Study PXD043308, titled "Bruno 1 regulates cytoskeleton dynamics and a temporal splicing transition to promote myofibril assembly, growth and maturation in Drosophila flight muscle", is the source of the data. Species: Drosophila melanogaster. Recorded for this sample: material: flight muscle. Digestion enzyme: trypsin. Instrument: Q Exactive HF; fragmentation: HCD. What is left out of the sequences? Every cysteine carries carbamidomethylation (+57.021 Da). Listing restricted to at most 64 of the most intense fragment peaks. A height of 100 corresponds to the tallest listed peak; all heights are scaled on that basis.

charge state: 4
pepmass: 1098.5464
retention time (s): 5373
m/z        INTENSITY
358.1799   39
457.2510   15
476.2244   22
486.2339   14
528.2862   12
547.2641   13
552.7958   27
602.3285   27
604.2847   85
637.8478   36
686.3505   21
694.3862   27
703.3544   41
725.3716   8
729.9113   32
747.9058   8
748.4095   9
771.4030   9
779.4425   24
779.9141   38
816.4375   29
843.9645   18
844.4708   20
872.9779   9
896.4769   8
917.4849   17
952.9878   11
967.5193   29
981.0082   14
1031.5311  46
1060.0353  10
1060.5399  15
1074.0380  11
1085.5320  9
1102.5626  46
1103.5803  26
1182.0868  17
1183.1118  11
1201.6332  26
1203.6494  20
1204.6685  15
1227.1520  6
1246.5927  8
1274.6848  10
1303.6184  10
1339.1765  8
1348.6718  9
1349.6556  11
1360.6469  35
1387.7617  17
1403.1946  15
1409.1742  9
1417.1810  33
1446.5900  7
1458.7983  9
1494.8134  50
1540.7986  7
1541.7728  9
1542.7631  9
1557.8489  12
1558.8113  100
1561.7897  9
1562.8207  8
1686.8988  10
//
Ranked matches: {"VRDDSLPLAHVAIAVEGCGWTDQDNIPLM[Oxidation]VANTLVGAWDR": "near certain, 99%"}
Mods: oxidation on M29
Precursor error: +2.1 ppm
Share of listed intensity explained: 85%
Bond coverage: 27 of 39
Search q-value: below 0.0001
Species: Drosophila melanogaster
Observed mass: 4390.156 Da
Fragment matches: 358.1799 internal PLM[Oxidation], 457.2510 internal PLM[Oxidation]V, 476.2244 y3, 486.2339 b4, 528.2862 internal PLM[Oxidation]VA, 547.2641 y4, 552.7958 b10^2, 602.3285 b11^2, 604.2847 y5, 637.8478 b12^2, 686.3505 b6, 694.3862 b13^2, 703.3544 y6, 729.9113 b14^2, 747.9058 y14-CH4SO^2, 748.4095 y14-CH4SO^2 iso1, 771.4030 y14-NH3^2, 779.4425 b15^2, 779.9141 y14^2, 816.4375 y7, 843.9645 b16^2, 844.4708 b16^2 iso1, 896.4769 b8, 917.4849 y8, 967.5193 b9, 981.0082 b19^2, 1031.5311 y9, 1074.0380 b20^2, 1085.5320 y10-NH3, 1102.5626 y10, 1182.0868 b22^2, 1201.6332 y11, 1203.6494 b11, 1274.6848 b12, 1303.6184 b24^2, 1348.6718 y12, 1360.6469 b25^2, 1387.7617 b13, 1417.1810 b26^2, 1458.7983 b14, 1494.8134 y14-CH4SO, 1540.7986 y14-H2O, 1541.7728 y14-NH3, 1542.7631 y14-NH3 iso1, 1558.8113 y14, 1686.8988 b16